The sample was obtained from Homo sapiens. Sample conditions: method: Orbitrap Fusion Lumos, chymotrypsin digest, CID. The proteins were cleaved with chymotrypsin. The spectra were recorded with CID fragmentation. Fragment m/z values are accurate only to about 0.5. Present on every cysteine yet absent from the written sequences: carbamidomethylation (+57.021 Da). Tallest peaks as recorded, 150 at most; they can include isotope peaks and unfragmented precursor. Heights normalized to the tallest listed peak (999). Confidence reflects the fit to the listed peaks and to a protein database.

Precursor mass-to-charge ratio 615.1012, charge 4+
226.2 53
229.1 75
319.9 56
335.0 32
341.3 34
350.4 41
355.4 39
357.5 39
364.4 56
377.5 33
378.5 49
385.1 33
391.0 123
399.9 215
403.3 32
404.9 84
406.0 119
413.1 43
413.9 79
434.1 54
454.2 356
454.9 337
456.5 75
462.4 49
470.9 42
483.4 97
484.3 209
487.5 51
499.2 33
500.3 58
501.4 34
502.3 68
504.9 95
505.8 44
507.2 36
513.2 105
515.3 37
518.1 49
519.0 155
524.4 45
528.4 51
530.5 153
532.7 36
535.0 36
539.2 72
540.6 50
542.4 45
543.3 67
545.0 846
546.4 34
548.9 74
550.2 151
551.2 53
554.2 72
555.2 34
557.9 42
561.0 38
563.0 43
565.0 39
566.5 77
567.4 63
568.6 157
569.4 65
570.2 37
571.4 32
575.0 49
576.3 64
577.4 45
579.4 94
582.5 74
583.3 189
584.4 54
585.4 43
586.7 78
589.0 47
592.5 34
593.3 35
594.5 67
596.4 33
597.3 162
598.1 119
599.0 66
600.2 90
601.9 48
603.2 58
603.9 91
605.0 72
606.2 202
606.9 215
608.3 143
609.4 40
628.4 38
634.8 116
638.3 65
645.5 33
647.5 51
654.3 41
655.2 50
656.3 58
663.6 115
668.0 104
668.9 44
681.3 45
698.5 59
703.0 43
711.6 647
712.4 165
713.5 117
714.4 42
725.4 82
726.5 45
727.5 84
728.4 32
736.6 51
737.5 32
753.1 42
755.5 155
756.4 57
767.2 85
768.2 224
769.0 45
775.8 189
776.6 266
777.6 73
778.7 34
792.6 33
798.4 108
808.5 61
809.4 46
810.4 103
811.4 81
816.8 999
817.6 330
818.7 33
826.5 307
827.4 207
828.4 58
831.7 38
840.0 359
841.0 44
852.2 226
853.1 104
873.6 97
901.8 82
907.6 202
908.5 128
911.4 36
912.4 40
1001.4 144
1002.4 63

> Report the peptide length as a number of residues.
A total of 22 residues.

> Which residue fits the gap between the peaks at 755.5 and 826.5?
Observed 71.0, residue mass 71.0, matched to alanine (A).

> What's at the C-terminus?
Leucine or isoleucine, symbol L/I.

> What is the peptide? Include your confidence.
EREKIVAPISDSPKPPPQRVTL
Posterior probability: 0.99

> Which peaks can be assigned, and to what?
ion	m/z
y15^2	816.8
y15^3	545.0
y13^2	711.6
y8^2	454.2
b7	826.5
y16^2	852.2
y14^2	768.2
b7 M+1	827.4
y8	907.6
y16^3	568.6
b6	755.5
b15^3	550.2
y8 M+1	908.5
y7^2	406.0
b12^2	663.6
y12^2	668.0
y7	810.4
y17^2	901.8
b4	543.3
b6 M+1	756.4

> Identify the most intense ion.
mz=816.8; ion=y15^2; description=the last 15 residues (PISDSPKPPPQRVTL), charge 2+

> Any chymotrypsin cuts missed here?
Zero missed sites.

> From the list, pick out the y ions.
y7, y8, y12, y13, y14, y15, y16 and y17.

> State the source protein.
6-phosphogluconolactonase (PGLS, O95336), residues 167 to 188.